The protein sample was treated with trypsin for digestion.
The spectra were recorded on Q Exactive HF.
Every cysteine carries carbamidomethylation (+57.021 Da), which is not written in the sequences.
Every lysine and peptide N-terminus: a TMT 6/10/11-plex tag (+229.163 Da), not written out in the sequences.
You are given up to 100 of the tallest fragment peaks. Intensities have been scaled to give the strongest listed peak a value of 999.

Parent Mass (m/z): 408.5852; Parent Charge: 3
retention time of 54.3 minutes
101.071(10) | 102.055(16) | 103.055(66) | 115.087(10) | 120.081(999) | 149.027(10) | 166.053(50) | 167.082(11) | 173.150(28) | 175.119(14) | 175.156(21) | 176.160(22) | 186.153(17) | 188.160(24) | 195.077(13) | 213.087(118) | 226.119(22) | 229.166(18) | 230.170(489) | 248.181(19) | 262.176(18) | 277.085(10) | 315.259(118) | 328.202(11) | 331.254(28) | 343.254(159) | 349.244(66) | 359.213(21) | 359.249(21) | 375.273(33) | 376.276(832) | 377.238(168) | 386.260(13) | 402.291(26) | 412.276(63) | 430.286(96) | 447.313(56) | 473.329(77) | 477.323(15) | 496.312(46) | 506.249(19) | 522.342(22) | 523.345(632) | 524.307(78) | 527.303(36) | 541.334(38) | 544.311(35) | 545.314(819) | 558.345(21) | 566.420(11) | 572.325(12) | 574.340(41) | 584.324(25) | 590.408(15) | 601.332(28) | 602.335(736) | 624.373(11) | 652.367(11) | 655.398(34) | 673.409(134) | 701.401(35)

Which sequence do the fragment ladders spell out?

The neutral mass is 1222.734 Da for the 3+ precursor at m/z 408.5852.

b series, reading in from the N-terminus, initial value a proton (1.007):
b1 343.254: +342.247 = L/I with the terminal +229.16
b2 430.286: +87.032 = S
b3 545.314: +115.028 = D
b4 602.335: +57.021 = G
b5 701.401: +99.066 = V
The whole peptide (MH+ - H2O) lies 504.33 above the last b ion, matching a mass that would fit F + K(+229.16)

Sequence with mass gaps: LSDGV<gap 504.33>. L stands for leucine or isoleucine, which have the same mass.

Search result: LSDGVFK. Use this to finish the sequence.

Gap 504.33 -> FK[+229.1629] (504.326)
Whole peptide: calculated 1222.733 Da, measured 1222.734.

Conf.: 98%
Labelled peaks: y1 at 376.276, y2 at 523.345, y2²⁺ at 262.176, b1 at 343.254, b2 at 430.286, b3 at 545.314, b4 at 602.335, b5 at 701.401, y1-NH3 at 359.249, b2-H2O at 412.276, b3-H2O at 527.303, b4-H2O at 584.324, a1 at 315.259, a2 at 402.291, a4 at 574.340, a5 at 673.409, imm F at 120.081, cleaved tag at 230.170